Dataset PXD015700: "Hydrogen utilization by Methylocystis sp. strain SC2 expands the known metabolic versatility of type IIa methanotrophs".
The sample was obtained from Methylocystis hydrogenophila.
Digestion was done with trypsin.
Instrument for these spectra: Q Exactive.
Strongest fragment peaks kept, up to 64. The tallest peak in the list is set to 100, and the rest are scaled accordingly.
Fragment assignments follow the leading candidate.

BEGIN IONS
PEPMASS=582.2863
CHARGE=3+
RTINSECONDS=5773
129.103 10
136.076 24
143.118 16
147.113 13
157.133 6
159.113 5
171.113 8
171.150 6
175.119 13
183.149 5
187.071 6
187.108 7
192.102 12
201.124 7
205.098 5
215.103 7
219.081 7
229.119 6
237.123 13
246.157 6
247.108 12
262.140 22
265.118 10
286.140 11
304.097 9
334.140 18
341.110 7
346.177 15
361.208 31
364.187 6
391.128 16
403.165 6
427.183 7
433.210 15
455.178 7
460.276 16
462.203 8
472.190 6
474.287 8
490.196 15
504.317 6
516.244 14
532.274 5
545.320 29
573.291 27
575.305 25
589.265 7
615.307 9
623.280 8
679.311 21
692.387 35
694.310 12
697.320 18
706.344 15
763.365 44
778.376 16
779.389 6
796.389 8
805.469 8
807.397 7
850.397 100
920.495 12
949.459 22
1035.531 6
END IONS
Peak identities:
147.113,y1
262.140,y2
361.208,y3
460.276,y4
575.305,y5
706.344,y6
763.365,y7
850.397,y8
949.459,y9
265.118,b2
364.187,b3
697.320,b6
796.389,b7
129.103,y1-H2O
247.108,b2-H2O
346.177,b3-H2O
679.311,b6-H2O
778.376,b7-H2O
237.123,a2
159.113,VS-CO internal
187.071,GE internal
187.108,VS internal
201.124,TV internal
205.098,FG internal
215.103,DV internal
229.119,EV internal
286.140,GEV internal
304.097,GMD internal
334.140,FGE internal
391.128,SGMD internal
403.165,GMDV internal
433.210,VFGE internal
136.076,Y immonium
Candidates:
1. YTVFGEVVSGMDVVDK | 99%
Modified residues: none; Calculated mass: 1743.8389 Da; Error: -1.1 ppm; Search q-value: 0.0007; Neutral mass: 1743.837 Da; Order not shown by the fragments: Y1-T2, F4-E6